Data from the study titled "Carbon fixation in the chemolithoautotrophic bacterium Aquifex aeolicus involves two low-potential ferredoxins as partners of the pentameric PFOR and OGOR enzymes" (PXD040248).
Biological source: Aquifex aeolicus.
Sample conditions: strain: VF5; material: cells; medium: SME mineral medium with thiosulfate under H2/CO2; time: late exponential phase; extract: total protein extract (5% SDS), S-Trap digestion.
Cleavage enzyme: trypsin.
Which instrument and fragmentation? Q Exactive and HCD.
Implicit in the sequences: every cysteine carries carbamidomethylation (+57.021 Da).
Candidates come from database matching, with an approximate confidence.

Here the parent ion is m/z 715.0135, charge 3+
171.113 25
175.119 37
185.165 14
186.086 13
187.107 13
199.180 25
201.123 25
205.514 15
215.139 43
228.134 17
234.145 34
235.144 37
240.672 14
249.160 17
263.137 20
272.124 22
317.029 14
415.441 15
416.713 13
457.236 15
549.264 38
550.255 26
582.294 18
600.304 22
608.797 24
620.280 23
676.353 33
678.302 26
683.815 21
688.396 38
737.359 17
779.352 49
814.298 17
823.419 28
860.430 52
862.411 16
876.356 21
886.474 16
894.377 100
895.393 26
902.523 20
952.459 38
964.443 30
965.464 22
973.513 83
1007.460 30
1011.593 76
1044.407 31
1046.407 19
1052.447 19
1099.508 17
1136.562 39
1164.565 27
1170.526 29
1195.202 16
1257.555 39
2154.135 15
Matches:
1. RLENSPYLYLDTETTGDR - very strong, 99%
Mass error: -2.0 ppm
Matched intensity: 34%
Bonds covered: 9 of 17
Source protein: DNA polymerase I (polA, O67779)
Protein's organism: Aquifex aeolicus
Precursor neutral mass: 2142.019 Da
Identified fragments:
175.119	y1
549.264	y5
582.294	b5-18
600.304	b5
678.302	y6
779.352	y7
860.430	b7
876.356	y8-18
894.377	y8
973.513	b8
1007.460	y9
1136.562	b9
1170.526	y10